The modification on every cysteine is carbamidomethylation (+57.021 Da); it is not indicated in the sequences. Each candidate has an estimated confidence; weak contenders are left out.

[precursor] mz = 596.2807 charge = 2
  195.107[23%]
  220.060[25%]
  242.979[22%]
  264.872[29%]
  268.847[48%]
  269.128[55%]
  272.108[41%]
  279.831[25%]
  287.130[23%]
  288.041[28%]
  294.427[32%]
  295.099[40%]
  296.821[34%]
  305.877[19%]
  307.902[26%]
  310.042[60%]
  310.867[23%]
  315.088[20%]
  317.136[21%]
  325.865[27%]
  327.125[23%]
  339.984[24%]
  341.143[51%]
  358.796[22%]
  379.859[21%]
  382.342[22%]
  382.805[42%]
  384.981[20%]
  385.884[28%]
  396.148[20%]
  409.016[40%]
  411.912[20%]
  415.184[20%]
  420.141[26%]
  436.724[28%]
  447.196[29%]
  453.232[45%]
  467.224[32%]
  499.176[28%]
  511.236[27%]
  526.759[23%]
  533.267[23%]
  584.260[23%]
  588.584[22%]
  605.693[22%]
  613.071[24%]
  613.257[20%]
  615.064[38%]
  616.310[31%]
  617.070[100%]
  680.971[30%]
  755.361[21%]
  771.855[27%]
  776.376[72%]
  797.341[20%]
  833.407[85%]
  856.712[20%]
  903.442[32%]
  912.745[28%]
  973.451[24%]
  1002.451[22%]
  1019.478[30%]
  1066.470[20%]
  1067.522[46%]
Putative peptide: ATDAGGSVTGAER - 0.90
Modified residues: none | Molecular formula: C46H78N16O21 | Calculated mass: 1190.5527 Da | Backbone bonds with an ion: 4 of 12 | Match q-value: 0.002 | Protein match: Uncharacterized protein (VNG_1934H, Q9HNV1) | Neutral mass: 1190.547 Da | Stretches of unproven order: A1-T2, D3-A4, G6-V8, T9-R13
Peaks accounted for: 533.27 -> y5, 776.38 -> y8, 833.41 -> y9, 1019.48 -> y11, 287.13 -> y2-NH3, 1002.45 -> y11-NH3, 341.14 -> b4-H2O

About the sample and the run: The analysed material came from Halobacterium salinarum NRC-1. Experimental condition: strain: NRC-1; material: cell envelope extract; extract: cell envelope proteins, tryptic digest. Cleaved with trypsin. Instrument | maXis.